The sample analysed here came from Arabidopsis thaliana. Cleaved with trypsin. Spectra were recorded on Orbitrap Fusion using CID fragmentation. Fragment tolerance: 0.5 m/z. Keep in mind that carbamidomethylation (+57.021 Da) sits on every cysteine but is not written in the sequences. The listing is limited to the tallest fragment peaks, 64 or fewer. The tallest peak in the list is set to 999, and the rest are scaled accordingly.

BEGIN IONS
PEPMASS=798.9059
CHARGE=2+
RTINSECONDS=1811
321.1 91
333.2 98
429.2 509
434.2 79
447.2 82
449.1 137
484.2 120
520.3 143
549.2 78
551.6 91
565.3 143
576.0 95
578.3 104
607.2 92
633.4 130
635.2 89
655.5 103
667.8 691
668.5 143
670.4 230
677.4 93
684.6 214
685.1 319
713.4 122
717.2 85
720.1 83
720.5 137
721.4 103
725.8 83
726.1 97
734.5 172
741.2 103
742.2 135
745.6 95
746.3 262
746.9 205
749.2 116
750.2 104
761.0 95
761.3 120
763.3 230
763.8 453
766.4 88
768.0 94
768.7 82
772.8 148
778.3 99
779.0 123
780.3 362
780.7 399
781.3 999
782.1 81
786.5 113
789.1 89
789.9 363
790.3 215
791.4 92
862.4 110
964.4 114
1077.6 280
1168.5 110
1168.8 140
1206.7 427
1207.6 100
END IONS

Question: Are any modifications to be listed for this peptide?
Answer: No.

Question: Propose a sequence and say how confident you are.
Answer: VYKESQAASGFPNAK (99%)

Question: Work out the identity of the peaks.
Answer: 667.8 [y13++] | 429.2 [y4] | 1206.7 [y12] | 789.9 [prec-H2O++] | 1077.6 [y11] | 520.3 [b4] | 720.5 [y7] | 633.4 [y6] | 862.4 [y9] | 1207.6 [y12 M+1]

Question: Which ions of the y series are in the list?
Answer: y4, y6, y7, y9, y11, y12 and y13.